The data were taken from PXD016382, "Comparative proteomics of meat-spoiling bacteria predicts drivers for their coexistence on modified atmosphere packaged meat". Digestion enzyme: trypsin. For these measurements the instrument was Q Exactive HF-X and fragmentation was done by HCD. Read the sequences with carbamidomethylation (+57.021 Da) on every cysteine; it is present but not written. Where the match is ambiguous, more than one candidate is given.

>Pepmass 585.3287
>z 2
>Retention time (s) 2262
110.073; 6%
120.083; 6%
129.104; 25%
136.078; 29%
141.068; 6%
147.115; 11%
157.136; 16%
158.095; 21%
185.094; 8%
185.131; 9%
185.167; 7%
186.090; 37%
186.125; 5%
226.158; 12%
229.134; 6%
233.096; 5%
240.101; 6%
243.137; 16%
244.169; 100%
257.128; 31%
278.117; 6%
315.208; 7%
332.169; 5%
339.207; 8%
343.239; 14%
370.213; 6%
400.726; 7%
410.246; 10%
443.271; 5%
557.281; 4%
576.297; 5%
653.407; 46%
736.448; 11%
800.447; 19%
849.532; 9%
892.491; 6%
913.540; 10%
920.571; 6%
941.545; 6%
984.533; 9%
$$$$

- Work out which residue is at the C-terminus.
  Lysine (K)

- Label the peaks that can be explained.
  * 147.12 = y1
* 244.17 = y2
* 315.21 = y3
* 443.27 = y4
* 653.41 = y6
* 800.45 = y7
* 400.73 = y7(2+)
* 186.09 = b2
* 257.13 = b3
* 370.21 = b4
* 129.10 = y1-H2O
* 226.16 = y2-H2O
* 736.45 = y7-CH4SO
* 849.53 = y8-CH4SO
* 920.57 = y9-CH4SO
* 240.10 = b3-NH3
* 158.10 = a2
* 229.13 = a3
* 157.14 = int(AI-CO)
* 185.13 = int(AI)
* 332.17 = int(AIM(+15.99))
* 339.21 = int(PLQ)
* 410.25 = int(PLQA)

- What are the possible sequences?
  NAAIM(+15.99)PLQAPK - 0.99

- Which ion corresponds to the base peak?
  m/z 244.169 is identified as y2, representing the last 2 residues (PK), charge 1+.